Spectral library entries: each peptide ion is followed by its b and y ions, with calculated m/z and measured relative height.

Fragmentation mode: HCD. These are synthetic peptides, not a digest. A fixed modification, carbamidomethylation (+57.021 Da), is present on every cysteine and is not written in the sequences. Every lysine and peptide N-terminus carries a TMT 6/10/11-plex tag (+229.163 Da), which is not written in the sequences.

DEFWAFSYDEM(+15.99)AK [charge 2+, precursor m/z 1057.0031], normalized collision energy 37
345.197 51% [b(1)]
376.276 47% [y(1)]
447.313 31% [y(2)]
474.240 72% [b(2)]
621.308 68% [b(3)]
723.391 7% [y(4)]
807.387 44% [b(4)]
838.418 2% [y(5)]
878.425 47% [b(5)]
1001.481 2% [y(6)]
1025.493 100% [b(6)]
1088.513 4% [y(7)]
1112.525 9% [b(7)]
1235.582 3% [y(8)]
1275.588 1% [b(8)]
1306.619 2% [y(9)]
1390.615 8% [b(9)]
1492.698 1% [y(10)]
1519.658 3% [b(10)]

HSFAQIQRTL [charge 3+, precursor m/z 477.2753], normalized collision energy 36
132.102 7% [y(1)]
184.118 13% [b(1)(2+)]
227.634 27% [b(2)(2+)]
233.150 4% [y(2)]
301.168 31% [b(3)(2+)]
336.687 21% [b(4)(2+)]
367.229 65% [b(1)]
389.251 19% [y(3)]
400.716 12% [b(5)(2+)]
454.261 100% [b(2)]
517.309 82% [y(4)]
599.338 4% [b(8)(2+)]
601.330 39% [b(3)]
630.393 71% [y(5)]
672.367 42% [b(4)]
758.452 37% [y(6)]
800.425 15% [b(5)]
829.489 21% [y(7)]

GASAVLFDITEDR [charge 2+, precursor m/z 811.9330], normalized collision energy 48
175.119 100% [y(1)]
287.192 32% [b(1)]
290.146 43% [y(2)]
358.229 25% [b(2)]
419.188 5% [y(3)]
445.261 50% [b(3)]
516.298 92% [b(4)]
520.236 7% [y(4)]
615.366 66% [b(5)]
633.320 33% [y(5)]
728.450 23% [b(6)]
748.347 2% [y(6)]
875.519 2% [b(7)]
895.416 2% [y(7)]
990.546 12% [b(8)]
1008.500 2% [y(8)]
1178.605 1% [y(10)]

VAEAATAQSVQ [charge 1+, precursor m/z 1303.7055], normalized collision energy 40
147.076 7% [y(1)]
246.145 2% [y(2)]
329.239 67% [b(1)]
400.276 47% [b(2)]
529.318 100% [b(3)]
600.355 62% [b(4)]
671.393 38% [b(5)]
772.440 16% [b(6)]
843.477 5% [b(7)]
971.536 3% [b(8)]

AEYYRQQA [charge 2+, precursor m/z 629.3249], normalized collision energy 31
218.114 18% [y(2)]
301.207 26% [b(1)]
346.172 11% [y(3)]
430.250 59% [b(2)]
456.742 80% [b(5)(2+)]
520.772 30% [b(6)(2+)]
584.801 62% [b(7)(2+)]
593.313 100% [b(3)]
665.337 11% [y(5)]
756.377 82% [b(4)]
828.400 57% [y(6)]
912.478 18% [b(5)]
957.442 62% [y(7)]

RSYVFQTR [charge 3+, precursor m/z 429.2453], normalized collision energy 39
175.119 56% [y(1)]
193.639 25% [b(1)(2+)]
237.155 17% [b(2)(2+)]
276.167 19% [y(2)]
318.687 17% [b(3)(2+)]
368.221 31% [b(4)(2+)]
386.271 3% [b(1)]
404.225 41% [y(3)]
441.755 39% [b(5)(2+)]
473.303 1% [b(2)]
505.785 25% [b(6)(2+)]
551.294 100% [y(4)]
556.309 11% [b(7)(2+)]
636.367 5% [b(3)]
650.362 22% [y(5)]
735.435 9% [b(4)]
813.425 9% [y(6)]
882.503 6% [b(5)]
900.457 10% [y(7)]
1010.562 1% [b(6)]

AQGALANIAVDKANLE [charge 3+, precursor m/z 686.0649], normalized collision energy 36
148.060 11% [y(1)]
261.145 12% [y(2)]
301.207 6% [b(1)]
429.266 5% [b(2)]
486.287 11% [b(3)]
557.324 68% [b(4)]
658.375 12% [y(10)(2+)]
670.409 73% [b(5)]
741.446 43% [b(6)]
803.482 20% [y(5)]
805.985 13% [b(12)(2+)]
841.504 8% [b(13)(2+)]
855.489 100% [b(7)]
898.525 10% [b(14)(2+)]
918.509 30% [y(6)]
968.573 7% [b(8)]
1017.578 21% [y(7)]
1039.610 8% [b(9)]
1088.615 23% [y(8)]